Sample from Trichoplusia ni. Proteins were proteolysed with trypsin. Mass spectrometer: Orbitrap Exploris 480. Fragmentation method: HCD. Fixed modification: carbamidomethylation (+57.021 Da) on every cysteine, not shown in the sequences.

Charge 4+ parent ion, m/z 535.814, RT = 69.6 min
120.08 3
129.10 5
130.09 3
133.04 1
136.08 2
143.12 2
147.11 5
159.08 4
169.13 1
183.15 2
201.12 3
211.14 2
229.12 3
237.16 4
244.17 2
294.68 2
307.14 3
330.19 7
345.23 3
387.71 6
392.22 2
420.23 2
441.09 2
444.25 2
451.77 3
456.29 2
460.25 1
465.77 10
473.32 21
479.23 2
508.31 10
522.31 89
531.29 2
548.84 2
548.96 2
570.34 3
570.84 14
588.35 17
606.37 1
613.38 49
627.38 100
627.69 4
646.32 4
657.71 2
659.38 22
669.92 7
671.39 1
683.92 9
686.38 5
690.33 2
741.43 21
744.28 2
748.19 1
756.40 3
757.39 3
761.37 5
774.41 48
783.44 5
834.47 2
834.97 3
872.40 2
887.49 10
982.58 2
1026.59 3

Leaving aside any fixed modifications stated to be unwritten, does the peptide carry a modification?
No modifications to list.

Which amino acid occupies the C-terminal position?
K = lysine.

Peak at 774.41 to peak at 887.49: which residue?
Between the peaks lies a gap of 113.08, matching leucine or isoleucine (L/I), for which the residue mass is 113.08.

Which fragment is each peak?
147.11 [y1], 473.32 [y4], 237.16 [y4^2], 588.35 [y5], 294.68 [y5^2], 659.38 [y6], 330.19 [y6^2], 774.41 [y7], 387.71 [y7^2], 887.49 [y8], 444.25 [y8^2], 465.77 [b8^2], 522.31 [b9^2], 570.84 [b10^2], 627.38 [b11^2], 683.92 [b12^2], 741.43 [b13^2], 834.47 [b15^2], 627.69 [b17^3], 129.10 [y1-H2O], 130.09 [y1-NH3], 570.34 [y5-H2O], 756.40 [y7-H2O], 757.39 [y7-NH3], 982.58 [y9-H2O], 1026.59 [b9-NH3], 159.08 [internal SA], 183.15 [internal LP-CO], 201.12 [internal ID-CO], 211.14 [internal LP], 229.12 [internal ID], 120.08 [F immonium], 834.97 [b15^2+i]

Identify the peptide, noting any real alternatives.
1. FVNRRVSALPLIDADGRLK (0.99)

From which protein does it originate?
Uncharacterized protein LOC113496173 isoform X1 (LOC113496173, A0A7E5VRZ5), residues 798 to 816.

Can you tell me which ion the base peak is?
mz=627.38; ion=b11^2; description=the first 11 residues (FVNRRVSALPL), charge 2+